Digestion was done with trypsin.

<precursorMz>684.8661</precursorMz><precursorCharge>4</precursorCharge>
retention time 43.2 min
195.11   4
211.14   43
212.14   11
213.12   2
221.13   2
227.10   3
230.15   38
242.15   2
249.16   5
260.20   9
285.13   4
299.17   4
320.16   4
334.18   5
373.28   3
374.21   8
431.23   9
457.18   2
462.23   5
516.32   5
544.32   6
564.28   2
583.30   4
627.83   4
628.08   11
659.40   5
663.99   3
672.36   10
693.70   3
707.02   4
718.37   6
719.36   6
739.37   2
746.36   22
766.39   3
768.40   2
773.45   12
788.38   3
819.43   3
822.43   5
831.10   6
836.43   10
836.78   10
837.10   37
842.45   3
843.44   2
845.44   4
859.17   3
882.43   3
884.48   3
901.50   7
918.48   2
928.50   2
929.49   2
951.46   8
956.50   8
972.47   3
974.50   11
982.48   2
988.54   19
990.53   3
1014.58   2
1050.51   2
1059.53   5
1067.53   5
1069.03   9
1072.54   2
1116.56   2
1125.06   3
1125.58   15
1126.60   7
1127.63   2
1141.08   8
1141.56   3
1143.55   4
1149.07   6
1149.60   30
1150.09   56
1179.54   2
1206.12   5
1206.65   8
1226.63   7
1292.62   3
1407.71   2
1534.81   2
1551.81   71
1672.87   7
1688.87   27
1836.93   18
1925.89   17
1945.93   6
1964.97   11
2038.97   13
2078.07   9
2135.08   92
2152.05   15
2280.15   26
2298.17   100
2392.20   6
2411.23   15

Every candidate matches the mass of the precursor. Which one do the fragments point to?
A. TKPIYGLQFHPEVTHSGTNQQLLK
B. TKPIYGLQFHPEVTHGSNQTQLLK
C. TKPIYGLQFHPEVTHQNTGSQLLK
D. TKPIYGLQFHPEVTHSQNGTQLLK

Option D: TKPIYGLQFHPEVTHSQNGTQLLK. The matched b and y ions number 14 for A, 14 for B, 13 for C and 17 for D.

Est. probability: 99%
Ion assignments: b2-H2O (212.14), b2-NH3 (213.12), b2 (230.15), y2 (260.20), int GLQ (299.17), int IYG (334.18), y3 (373.28), int PIY (374.21), int PIYG (431.23), int YGLQ (462.23), y6 (659.40), y13-NH3++ (719.36), y20+++ (766.39), b7 (773.45), y22+++ (836.43), b8-NH3 (884.48), y8 (901.50), b16++ (918.48), y9 (988.54), b19-NH3++ (1059.53), y10 (1125.58), y20++ (1149.07), y11 (1226.63), y14-NH3 (1534.81), y14 (1551.81), y15 (1688.87), b18 (2078.07), b19 (2135.08), y20-NH3 (2280.15), y21-H2O (2392.20)